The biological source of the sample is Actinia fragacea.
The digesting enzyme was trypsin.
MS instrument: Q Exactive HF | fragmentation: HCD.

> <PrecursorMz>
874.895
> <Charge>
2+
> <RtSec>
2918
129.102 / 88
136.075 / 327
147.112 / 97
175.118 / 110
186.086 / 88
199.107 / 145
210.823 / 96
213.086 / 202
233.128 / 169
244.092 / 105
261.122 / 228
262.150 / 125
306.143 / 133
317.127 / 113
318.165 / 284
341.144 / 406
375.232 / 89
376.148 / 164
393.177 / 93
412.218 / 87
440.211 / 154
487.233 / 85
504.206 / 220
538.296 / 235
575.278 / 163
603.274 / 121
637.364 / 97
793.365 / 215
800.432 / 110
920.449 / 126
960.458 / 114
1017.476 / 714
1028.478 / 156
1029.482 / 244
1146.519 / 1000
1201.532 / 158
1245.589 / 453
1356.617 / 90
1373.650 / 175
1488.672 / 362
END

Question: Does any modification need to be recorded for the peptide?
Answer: Yes; carbamidomethylation on C8.

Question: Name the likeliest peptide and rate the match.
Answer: YPDQVEGC(+57.02)YVYLSR (confidence 99%)

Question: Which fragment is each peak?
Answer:
- y1, 175.118
- y2, 262.150
- y3, 375.232
- y4, 538.296
- y5, 637.364
- y6, 800.432
- y7, 960.458
- y8, 1017.476
- y9, 1146.519
- y10, 1245.589
- y11, 1373.650
- y12, 1488.672
- y13++, 793.365
- b2, 261.122
- b3, 376.148
- b4, 504.206
- b5, 603.274
- y11-NH3, 1356.617
- a2, 233.128
- a5, 575.278
- int(PD), 213.086
- int(DQ), 244.092
- int(PDQ), 341.144
- int(PDQV), 440.211
- Y immonium, 136.075

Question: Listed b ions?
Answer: b2, b3, b4 and b5.

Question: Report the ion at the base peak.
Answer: m/z 1146.519 = y9; the last 9 residues (EGCYVYLSR), charge 1+.

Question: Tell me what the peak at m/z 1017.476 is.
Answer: mz=1017.476; ion=y8; description=the last 8 residues (GCYVYLSR), charge 1+